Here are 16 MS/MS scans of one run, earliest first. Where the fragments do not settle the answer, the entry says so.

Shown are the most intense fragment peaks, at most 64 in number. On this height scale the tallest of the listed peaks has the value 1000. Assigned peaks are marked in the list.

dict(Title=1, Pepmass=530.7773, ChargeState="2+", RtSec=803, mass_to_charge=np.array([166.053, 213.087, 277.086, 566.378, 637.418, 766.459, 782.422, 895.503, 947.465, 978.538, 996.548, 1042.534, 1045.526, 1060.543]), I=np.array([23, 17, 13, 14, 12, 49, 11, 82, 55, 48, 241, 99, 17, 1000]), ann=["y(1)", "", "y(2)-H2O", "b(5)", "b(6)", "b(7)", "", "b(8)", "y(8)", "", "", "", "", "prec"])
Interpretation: IPRAKAEEM[Oxidation]
ID confidence: fairly high

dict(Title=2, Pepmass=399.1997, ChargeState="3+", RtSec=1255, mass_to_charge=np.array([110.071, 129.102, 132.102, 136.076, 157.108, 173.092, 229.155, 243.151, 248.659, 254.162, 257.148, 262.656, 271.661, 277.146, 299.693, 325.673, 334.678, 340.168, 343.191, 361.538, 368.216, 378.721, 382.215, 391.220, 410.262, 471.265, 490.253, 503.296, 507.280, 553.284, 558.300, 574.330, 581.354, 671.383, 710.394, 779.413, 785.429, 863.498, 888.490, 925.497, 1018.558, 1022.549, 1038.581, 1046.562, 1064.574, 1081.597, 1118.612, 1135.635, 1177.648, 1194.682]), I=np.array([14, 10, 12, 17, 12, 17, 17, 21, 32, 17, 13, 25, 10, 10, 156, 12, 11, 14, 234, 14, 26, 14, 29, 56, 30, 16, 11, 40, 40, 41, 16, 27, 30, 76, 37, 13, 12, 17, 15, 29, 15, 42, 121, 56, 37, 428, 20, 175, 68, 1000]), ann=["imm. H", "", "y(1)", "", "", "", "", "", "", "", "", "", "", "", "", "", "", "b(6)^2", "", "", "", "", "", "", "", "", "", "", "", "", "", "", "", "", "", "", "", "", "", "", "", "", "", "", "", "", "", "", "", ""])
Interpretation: REHGAQAGEGAL
ID confidence: low
Also possible: RRGPGESADPGP, very low
Probable second peptide in the scan: RPRNPAGRTGL (3+), giving 254.162 = b(2) | 410.262 = b(3) | 503.296 = y(5) | 574.330 = y(6) | 671.383 = y(7) | 785.429 = y(8) | 1038.581 = y(10)

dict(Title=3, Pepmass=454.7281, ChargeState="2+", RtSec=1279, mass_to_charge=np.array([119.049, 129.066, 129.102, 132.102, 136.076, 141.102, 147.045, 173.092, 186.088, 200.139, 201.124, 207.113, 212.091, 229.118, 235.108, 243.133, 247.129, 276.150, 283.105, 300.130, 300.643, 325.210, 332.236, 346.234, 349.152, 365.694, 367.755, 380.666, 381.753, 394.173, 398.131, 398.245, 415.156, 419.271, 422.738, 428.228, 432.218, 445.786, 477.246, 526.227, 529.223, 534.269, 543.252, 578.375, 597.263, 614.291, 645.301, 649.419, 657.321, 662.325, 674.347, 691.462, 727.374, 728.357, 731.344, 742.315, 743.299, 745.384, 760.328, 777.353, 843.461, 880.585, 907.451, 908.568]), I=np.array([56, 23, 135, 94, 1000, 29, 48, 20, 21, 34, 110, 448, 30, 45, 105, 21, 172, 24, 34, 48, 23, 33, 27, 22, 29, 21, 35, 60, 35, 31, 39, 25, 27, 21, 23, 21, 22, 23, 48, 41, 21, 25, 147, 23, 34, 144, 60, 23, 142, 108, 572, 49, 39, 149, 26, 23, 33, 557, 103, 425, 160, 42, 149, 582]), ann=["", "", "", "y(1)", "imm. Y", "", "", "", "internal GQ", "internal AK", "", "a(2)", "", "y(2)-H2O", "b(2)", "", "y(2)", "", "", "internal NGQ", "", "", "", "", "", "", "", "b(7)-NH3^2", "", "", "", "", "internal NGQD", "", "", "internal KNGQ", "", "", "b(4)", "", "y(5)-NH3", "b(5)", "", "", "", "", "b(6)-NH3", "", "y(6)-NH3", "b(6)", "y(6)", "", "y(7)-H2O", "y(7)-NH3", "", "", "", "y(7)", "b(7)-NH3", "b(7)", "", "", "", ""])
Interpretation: YAKNGQDL
ID confidence: high

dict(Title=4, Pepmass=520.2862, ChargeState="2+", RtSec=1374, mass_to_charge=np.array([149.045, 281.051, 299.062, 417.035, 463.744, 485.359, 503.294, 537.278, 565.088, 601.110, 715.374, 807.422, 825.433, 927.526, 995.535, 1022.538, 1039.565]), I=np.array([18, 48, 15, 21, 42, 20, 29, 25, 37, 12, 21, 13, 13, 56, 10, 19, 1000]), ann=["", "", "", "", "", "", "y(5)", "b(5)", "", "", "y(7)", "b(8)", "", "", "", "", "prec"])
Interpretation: APRPDGGRTL
ID confidence: fairly high

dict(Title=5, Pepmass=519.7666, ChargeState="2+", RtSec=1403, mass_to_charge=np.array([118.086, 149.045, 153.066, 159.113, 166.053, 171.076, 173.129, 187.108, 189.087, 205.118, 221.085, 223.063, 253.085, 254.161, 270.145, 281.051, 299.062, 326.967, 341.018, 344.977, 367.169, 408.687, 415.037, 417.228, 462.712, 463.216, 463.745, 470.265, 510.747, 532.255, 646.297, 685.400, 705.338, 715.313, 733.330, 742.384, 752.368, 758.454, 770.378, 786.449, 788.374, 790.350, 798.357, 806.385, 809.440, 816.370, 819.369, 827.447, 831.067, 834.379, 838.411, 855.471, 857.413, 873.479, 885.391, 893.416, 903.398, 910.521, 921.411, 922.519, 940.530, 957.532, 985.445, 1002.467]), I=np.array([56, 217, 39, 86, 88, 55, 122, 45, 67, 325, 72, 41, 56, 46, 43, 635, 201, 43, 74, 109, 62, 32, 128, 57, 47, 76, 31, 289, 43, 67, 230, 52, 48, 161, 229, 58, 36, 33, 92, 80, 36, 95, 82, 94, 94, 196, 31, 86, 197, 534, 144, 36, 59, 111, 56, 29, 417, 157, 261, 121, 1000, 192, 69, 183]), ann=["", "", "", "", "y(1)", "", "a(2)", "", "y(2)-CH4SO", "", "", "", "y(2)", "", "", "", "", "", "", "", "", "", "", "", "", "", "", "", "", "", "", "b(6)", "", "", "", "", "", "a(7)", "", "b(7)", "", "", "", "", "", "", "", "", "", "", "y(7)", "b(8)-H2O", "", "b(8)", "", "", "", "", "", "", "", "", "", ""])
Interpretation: SIIRSQTSM[Oxidation]
ID confidence: fairly high

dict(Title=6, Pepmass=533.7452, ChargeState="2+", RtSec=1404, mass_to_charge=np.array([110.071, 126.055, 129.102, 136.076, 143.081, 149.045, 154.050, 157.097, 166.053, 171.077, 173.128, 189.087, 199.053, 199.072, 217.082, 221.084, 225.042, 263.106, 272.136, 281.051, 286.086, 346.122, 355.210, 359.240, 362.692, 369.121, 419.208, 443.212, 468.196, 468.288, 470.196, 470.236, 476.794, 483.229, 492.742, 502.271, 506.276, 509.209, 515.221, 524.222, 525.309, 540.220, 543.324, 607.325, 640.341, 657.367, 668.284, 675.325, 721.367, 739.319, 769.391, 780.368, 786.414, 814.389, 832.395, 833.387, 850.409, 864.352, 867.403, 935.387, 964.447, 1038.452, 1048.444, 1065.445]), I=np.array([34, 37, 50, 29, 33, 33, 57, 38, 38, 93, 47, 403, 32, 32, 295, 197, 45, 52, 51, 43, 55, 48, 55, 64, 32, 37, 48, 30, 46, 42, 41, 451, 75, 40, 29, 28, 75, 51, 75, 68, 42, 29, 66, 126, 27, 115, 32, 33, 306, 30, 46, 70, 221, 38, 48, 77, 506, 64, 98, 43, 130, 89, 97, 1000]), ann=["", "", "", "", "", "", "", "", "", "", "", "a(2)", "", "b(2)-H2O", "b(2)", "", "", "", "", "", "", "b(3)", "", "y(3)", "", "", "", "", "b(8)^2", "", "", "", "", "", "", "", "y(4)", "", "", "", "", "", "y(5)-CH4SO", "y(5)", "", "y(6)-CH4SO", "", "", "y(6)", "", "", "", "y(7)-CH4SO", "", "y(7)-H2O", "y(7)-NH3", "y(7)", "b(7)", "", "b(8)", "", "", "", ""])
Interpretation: SEENTM[Oxidation]RAL
ID confidence: high

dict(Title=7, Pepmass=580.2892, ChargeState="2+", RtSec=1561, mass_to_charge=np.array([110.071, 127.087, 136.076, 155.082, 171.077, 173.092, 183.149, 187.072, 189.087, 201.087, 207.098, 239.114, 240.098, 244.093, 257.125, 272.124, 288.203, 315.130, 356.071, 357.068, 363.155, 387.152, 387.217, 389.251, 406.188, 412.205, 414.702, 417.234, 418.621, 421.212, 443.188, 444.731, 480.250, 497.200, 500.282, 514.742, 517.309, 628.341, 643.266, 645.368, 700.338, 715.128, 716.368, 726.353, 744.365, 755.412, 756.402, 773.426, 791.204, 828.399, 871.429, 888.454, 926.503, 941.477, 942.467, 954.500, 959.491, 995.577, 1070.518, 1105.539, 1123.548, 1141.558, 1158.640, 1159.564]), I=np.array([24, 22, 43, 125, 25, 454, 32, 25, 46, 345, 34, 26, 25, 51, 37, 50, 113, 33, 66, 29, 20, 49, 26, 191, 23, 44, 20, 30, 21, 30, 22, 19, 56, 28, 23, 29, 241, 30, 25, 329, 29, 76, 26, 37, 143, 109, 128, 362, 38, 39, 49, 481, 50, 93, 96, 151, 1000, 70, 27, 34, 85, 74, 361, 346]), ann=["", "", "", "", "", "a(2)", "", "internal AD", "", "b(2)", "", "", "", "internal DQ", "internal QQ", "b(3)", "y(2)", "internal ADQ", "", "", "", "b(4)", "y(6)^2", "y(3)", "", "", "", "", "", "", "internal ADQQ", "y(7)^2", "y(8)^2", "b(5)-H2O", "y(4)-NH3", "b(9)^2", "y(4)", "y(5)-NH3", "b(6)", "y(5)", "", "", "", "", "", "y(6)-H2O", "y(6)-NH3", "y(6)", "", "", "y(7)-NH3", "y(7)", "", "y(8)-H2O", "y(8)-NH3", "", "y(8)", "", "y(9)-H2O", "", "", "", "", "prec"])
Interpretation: AEADQQQTRL
ID confidence: high

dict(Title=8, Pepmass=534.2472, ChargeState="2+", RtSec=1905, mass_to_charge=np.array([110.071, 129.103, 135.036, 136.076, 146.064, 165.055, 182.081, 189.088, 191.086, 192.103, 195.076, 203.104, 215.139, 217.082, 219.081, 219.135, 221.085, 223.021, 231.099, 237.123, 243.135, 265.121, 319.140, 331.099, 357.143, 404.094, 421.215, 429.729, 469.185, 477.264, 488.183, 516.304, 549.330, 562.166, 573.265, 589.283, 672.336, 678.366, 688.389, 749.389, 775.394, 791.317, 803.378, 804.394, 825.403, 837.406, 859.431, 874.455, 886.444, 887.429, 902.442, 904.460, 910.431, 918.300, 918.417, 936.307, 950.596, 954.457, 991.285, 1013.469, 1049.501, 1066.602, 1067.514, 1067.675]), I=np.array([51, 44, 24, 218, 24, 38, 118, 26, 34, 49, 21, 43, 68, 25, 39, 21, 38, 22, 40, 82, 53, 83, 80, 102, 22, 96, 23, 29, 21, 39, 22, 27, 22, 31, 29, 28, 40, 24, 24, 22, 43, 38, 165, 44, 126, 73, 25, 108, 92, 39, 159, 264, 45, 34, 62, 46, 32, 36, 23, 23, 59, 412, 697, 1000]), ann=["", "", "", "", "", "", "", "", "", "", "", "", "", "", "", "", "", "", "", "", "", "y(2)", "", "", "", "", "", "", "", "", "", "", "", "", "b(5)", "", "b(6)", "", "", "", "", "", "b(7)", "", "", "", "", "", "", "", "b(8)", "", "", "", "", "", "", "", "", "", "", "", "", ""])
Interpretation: RETGEVMVM[Oxidation]
ID confidence: fairly high

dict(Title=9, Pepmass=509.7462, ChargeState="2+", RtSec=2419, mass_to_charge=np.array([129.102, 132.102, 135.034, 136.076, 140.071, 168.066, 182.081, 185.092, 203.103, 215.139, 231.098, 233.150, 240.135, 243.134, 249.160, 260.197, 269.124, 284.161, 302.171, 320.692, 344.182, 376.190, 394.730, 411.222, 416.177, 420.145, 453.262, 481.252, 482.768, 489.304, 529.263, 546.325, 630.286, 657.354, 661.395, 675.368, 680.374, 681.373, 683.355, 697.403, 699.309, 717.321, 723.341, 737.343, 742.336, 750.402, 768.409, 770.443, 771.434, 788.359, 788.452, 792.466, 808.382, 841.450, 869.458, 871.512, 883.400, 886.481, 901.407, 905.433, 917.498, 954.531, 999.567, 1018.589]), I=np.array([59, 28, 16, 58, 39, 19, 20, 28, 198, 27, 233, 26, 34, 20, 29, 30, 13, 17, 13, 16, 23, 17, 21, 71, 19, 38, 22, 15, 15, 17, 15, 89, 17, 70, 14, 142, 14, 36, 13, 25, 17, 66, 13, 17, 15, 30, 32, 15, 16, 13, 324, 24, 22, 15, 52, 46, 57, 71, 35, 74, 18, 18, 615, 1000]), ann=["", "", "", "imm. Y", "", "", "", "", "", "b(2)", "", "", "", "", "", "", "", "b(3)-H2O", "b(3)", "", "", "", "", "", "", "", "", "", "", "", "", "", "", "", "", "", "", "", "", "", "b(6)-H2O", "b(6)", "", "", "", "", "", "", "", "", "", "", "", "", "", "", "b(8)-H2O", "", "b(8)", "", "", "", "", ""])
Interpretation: ITSDYHSPV
ID confidence: low
Also possible: YSHELSSPV, very low
Probable second peptide in the scan: TEIEGTQKL (2+), giving 132.102 = y(1) | 231.098 = b(2) | 260.197 = y(2) | 344.182 = b(3) | 489.304 = y(4) | 546.325 = y(5) | 675.368 = y(6) | 788.452 = y(7) | 917.498 = y(8)

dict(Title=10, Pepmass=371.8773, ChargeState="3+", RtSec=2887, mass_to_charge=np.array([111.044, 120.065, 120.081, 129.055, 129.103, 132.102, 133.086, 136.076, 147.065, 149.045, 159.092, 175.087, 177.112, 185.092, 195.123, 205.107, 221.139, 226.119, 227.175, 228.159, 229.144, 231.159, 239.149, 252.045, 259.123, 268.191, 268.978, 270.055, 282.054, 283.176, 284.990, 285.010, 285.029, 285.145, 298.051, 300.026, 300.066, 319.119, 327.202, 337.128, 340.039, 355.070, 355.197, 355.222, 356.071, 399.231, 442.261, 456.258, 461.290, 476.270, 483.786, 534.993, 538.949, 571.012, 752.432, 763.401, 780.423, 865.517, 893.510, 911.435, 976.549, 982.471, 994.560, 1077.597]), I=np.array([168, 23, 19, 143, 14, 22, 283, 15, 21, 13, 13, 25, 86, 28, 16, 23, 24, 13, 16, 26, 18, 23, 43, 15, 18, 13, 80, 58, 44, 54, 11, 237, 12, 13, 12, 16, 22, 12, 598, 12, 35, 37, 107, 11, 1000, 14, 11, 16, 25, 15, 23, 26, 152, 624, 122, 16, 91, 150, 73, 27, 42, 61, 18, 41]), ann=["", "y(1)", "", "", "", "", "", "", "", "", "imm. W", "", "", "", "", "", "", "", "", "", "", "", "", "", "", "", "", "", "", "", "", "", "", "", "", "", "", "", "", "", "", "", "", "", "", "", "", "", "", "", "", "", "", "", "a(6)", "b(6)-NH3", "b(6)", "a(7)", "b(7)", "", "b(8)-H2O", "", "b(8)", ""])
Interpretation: RPRPSWITT
ID confidence: fairly high

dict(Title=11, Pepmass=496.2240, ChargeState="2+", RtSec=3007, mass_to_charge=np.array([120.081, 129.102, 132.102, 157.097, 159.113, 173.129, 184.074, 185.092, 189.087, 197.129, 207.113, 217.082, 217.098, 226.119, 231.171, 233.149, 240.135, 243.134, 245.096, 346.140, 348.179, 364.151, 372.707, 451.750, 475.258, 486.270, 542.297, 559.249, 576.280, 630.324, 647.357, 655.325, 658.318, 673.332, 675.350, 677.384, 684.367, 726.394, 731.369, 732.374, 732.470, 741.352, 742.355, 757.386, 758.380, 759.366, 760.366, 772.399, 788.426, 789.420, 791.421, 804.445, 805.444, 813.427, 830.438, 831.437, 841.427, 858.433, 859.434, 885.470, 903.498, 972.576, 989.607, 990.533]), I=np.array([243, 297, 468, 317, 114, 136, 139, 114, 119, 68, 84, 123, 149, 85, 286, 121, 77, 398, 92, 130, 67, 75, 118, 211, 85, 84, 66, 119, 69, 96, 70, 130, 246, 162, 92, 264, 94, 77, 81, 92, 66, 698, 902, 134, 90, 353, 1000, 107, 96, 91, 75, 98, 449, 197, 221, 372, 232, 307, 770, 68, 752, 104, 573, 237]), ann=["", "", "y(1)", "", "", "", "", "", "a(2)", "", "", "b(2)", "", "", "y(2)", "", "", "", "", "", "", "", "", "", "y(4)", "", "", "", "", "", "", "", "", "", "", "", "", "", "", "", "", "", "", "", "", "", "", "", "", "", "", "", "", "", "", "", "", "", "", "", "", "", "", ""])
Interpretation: SEDGQPM[Oxidation]VL
ID confidence: fairly high
Probable second peptide in the scan: SPQKTMSVL (2+), giving 185.092 = b(2) | 542.297 = b(5) | 673.332 = b(6) | 760.366 = b(7) | 859.434 = b(8) | 903.498 = y(8)

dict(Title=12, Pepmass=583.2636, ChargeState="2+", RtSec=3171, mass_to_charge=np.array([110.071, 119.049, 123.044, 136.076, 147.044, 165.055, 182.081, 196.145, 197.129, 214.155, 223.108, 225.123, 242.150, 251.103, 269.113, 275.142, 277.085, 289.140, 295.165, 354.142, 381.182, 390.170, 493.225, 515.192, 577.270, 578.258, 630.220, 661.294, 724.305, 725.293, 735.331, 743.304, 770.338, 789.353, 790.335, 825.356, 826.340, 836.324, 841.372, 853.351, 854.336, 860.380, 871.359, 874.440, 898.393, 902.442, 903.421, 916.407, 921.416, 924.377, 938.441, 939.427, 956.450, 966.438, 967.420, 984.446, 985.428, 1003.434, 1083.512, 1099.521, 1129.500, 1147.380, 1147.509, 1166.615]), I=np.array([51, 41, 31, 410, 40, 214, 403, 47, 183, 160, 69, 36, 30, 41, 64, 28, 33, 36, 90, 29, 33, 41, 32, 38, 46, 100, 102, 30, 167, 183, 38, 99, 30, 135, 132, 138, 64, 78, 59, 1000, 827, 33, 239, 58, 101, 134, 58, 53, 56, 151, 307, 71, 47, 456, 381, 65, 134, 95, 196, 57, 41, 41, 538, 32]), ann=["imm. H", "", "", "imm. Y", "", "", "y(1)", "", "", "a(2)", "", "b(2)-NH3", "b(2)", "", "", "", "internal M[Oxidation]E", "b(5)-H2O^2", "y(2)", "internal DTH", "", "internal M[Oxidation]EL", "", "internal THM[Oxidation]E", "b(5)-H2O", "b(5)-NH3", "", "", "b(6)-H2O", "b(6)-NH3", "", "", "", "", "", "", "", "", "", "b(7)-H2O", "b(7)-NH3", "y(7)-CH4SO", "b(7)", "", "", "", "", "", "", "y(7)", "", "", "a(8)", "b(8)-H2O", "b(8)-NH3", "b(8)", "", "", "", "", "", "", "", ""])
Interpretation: QLDTHM[Oxidation]ELY
ID confidence: fairly high
Probable second peptide in the scan: YSDKEFAGSY (2+), giving 251.103 = b(2) | 269.113 = y(2) | 770.338 = b(6) | 841.372 = b(7) | 898.393 = b(8) | 916.407 = y(8) | 985.428 = b(9) | 1003.434 = y(9)

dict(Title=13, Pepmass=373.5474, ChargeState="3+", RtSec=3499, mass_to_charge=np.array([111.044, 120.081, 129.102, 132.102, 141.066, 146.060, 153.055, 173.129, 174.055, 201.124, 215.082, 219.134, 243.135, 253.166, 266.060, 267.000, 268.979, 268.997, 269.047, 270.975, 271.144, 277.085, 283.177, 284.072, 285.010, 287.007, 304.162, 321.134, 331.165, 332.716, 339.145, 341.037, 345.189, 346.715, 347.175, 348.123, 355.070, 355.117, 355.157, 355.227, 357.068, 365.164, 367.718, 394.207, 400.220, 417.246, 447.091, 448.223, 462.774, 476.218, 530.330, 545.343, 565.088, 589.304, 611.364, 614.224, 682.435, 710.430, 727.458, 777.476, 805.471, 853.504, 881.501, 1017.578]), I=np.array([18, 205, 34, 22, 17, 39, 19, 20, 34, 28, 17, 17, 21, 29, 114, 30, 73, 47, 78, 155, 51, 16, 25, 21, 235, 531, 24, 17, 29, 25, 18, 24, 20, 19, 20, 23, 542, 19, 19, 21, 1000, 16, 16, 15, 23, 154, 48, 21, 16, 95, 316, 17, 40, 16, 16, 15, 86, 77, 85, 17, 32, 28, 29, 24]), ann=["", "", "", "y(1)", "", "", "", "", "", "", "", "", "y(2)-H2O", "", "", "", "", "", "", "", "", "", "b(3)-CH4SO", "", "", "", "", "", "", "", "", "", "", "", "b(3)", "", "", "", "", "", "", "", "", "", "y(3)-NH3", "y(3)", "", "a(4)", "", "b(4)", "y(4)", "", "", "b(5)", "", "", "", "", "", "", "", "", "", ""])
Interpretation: KAM[Oxidation]ELIREL
ID confidence: fairly high

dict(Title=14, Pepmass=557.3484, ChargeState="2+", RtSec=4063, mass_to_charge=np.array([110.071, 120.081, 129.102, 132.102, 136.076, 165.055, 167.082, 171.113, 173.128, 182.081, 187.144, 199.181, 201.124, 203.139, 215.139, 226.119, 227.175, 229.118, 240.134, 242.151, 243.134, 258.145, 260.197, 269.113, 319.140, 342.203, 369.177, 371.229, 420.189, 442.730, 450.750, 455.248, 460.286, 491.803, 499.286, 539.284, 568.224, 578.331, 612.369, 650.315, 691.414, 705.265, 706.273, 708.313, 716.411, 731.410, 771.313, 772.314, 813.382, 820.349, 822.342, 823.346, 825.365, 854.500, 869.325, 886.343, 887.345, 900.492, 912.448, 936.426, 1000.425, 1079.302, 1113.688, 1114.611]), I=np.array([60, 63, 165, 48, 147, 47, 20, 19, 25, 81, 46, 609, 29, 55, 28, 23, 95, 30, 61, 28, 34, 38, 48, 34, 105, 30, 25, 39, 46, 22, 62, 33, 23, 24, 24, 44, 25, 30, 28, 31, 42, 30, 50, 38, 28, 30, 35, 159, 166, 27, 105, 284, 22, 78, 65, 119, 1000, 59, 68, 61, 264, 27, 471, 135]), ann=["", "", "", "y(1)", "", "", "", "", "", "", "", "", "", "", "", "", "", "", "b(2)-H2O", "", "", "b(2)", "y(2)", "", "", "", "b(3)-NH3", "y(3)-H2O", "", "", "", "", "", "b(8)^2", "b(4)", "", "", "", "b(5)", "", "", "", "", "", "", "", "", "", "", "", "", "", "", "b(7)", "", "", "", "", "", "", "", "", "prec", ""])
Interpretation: KEQIILEKL
ID confidence: fairly high
Probable second peptide in the scan: IIDGFM[Oxidation]THY (2+), giving 182.081 = y(1) | 227.175 = b(2) | 319.140 = y(2) | 342.203 = b(3) | 420.189 = y(3) | 771.313 = y(6) | 886.343 = y(7)

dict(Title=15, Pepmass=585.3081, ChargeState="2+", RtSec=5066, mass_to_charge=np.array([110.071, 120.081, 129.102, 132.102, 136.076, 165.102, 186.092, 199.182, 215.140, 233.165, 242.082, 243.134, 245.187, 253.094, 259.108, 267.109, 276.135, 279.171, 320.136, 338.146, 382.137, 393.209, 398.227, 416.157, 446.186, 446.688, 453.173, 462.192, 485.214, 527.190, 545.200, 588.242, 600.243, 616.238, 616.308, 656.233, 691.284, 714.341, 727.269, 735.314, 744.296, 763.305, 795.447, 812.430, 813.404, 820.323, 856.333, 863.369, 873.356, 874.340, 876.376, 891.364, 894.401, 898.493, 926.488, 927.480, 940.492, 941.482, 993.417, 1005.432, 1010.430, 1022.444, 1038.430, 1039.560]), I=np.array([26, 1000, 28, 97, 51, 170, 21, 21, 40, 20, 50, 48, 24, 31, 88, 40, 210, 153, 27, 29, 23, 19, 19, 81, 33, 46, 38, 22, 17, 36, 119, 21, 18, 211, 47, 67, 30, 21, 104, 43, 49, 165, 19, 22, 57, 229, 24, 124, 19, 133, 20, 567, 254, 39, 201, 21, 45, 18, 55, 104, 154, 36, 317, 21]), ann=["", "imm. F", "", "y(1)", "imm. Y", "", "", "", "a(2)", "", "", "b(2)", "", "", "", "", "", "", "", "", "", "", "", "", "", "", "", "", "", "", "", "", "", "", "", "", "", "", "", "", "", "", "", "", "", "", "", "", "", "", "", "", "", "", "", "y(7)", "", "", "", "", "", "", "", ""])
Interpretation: IEEFVYEKL
ID confidence: low
Probable second peptide in the scan: FQYDHEAFL (2+), giving 276.135 = b(2) | 279.171 = y(2) | 616.308 = y(5) | 691.284 = b(5) | 820.323 = b(6) | 891.364 = b(7) | 894.401 = y(7) | 1038.430 = b(8)

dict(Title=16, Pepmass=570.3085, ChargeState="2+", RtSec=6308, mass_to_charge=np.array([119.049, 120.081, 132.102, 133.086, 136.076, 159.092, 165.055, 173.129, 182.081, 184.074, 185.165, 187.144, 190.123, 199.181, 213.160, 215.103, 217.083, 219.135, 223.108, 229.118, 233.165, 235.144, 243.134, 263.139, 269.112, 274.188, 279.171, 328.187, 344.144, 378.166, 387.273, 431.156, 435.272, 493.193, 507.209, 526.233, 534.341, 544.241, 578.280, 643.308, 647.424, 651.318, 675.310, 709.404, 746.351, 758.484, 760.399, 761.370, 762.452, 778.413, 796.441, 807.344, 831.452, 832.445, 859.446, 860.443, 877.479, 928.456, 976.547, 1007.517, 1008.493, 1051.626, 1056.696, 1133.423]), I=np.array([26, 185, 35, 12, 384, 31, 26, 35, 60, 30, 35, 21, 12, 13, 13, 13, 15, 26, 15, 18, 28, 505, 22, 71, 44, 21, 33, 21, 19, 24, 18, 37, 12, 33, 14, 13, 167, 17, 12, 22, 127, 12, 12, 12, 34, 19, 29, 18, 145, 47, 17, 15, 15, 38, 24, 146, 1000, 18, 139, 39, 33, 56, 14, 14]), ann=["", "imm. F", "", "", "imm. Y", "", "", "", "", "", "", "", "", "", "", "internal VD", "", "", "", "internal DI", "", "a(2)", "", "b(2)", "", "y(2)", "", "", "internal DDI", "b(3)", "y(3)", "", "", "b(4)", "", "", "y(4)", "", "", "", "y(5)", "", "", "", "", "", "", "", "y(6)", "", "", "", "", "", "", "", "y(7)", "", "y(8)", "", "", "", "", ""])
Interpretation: YVDDIFLRV
ID confidence: high

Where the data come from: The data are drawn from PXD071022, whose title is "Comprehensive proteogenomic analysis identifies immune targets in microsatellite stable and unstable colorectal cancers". Sample: Homo sapiens. Experimental condition: material: primary tumor tissue (colon); clinical group: colorectal adenocarcinoma; extract: HLA class I peptides (W6/32 immunoprecipitation). The peptides were analyzed without enzymatic digestion. Instrument: Orbitrap Ascend.